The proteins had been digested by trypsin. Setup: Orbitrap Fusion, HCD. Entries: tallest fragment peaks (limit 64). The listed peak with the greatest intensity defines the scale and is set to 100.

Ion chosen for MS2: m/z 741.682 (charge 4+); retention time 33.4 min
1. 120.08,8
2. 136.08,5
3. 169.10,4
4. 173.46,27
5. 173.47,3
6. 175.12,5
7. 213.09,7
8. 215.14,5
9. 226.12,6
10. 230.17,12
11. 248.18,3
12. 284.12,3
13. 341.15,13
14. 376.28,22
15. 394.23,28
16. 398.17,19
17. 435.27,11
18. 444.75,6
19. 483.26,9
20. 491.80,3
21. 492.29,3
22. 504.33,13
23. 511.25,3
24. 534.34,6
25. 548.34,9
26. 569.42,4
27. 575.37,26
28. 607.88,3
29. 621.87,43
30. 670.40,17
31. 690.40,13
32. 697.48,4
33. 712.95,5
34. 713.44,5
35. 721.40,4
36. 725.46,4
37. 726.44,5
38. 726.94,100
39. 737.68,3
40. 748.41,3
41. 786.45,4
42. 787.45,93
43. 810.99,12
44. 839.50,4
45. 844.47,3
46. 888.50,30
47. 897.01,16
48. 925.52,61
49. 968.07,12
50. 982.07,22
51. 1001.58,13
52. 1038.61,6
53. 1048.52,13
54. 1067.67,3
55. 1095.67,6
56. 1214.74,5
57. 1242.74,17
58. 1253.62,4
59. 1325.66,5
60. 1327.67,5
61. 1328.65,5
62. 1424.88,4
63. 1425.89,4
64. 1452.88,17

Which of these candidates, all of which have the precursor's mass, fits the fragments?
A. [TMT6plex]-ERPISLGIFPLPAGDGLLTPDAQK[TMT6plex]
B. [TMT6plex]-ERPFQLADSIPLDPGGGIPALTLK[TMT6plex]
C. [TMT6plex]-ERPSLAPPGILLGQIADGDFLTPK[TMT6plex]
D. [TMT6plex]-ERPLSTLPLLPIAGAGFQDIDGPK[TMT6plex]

A
Number of matched b and y ions: 24 for A, 1 for B, 1 for C and 3 for D.

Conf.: near certain
Identified fragments: 120.08 is imm. F, 169.10 is int PA, 213.09 is int PD, 215.14 is int LT, 226.12 is int PAG, 230.17 is whole tag, 284.12 is int PDA, 341.15 is int PAGD, 376.28 is y1, 394.23 is y5^2, 398.17 is int PAGDG, 444.75 is y6^2, 491.80 is b7^2, 492.29 is y7-H2O^2, 504.33 is y2, 511.25 is int PAGDGL, 548.34 is b8^2, 575.37 is y3, 621.87 is b9^2, 670.40 is b10^2, 690.40 is y4, 725.46 is b4, 726.94 is b11^2, 787.45 is y5, 810.99 is b13^2, 839.50 is b14^2, 888.50 is y6, 897.01 is b15^2, 925.52 is b16^2, 982.07 is b17^2, 1001.58 is y7, 1038.61 is b18^2, 1095.67 is b8, 1214.74 is a9, 1242.74 is b9, 1424.88 is a11, 1425.89 is a11+i, 1452.88 is b11